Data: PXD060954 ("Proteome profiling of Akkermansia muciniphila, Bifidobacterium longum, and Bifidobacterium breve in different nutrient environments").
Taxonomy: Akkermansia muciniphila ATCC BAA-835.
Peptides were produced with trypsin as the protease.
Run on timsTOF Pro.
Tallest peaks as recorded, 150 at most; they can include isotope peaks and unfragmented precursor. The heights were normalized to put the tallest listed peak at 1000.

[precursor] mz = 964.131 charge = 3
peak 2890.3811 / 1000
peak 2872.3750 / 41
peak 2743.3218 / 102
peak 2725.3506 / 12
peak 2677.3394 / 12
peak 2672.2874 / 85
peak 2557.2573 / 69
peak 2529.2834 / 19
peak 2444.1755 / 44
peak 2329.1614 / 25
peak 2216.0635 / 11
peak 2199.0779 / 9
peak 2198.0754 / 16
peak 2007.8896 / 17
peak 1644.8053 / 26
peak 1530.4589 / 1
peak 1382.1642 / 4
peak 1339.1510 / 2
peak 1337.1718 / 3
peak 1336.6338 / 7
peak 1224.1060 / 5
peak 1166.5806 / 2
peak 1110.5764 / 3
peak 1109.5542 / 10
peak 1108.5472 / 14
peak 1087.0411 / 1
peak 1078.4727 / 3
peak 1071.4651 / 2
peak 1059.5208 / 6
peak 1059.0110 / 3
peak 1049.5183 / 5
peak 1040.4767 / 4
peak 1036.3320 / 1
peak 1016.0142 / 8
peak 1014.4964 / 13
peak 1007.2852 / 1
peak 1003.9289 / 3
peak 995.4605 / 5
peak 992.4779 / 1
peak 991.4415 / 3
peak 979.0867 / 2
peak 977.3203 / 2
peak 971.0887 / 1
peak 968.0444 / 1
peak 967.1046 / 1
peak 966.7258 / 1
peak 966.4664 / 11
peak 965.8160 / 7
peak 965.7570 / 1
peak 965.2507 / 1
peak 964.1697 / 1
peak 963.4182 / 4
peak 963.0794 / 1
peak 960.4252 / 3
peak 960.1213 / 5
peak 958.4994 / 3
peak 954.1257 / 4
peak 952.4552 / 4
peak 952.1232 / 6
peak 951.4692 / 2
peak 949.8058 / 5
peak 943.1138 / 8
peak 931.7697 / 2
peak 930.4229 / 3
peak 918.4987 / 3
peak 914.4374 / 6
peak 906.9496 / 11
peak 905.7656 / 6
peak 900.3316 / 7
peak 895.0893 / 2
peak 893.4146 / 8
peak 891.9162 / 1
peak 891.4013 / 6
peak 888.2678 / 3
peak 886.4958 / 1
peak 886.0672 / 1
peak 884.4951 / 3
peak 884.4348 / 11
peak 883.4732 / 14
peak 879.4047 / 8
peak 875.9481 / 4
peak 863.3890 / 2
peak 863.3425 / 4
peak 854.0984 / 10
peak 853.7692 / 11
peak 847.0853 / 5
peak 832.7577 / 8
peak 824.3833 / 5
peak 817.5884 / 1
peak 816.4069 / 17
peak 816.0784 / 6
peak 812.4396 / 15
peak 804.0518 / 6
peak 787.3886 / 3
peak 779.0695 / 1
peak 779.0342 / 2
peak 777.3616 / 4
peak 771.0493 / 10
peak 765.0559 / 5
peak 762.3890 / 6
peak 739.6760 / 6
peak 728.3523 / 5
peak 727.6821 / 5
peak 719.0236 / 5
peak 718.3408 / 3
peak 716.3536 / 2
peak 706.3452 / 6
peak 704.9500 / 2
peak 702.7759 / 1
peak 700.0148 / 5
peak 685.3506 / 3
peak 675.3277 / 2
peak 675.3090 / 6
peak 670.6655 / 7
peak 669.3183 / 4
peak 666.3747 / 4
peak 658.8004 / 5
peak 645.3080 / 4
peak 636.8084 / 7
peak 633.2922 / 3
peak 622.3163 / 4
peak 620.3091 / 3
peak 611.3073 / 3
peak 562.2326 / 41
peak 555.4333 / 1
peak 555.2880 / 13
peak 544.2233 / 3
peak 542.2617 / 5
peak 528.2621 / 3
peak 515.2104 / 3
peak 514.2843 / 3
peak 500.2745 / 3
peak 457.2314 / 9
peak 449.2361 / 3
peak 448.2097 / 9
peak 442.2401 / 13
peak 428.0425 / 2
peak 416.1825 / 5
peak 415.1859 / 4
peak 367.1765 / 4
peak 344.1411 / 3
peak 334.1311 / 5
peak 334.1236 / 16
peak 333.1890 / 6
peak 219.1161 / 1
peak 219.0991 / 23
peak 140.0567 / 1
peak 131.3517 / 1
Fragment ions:
- 219.0991: y2 +AE
- 334.1236: y3 +D
- 562.2326: y5 +DI
- 863.3890: y8 +STL
- 891.4013: y17 2+
- 2007.8896: y19 +PE
- 333.1890: b7 2+
- 812.4396: b8 +F
- 883.4732: b9 +A
- 442.2401: b9 2+
- 555.2880: b11 2+ +PE
- 787.3886: b15 2+
- 1644.8053: b16 +A
- 906.9496: b18 2+ +PA
- 1014.4964: b20 2+ +SQ
- 2216.0635: b22 +ST
- 2329.1614: b23 +L
- 2444.1755: b24 +D
- 2557.2573: b25 +I
- 2672.2874: b26 +D
- 1336.6338: b26 2+
- 2743.3218: b27 +A
- 544.2233: y5-H2O
- 995.4605: y19-H2O 2+
- 2890.3811: parent
- 344.1411: internal DID
- 633.2922: internal PETHAP
Shortlist:
- KAASVHAFAPEPETHAPASQSTLDIDAE [0.90]
Modifications: none
Molecular formula: C125H192N34O45
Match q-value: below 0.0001
Source protein: Polymer-forming cytoskeletal protein (Amuc_1454, B2UL03)
Order taken from the database: K1-A7, P10-E11, P12-H15, P17-A18, S19-Q20, S21-T22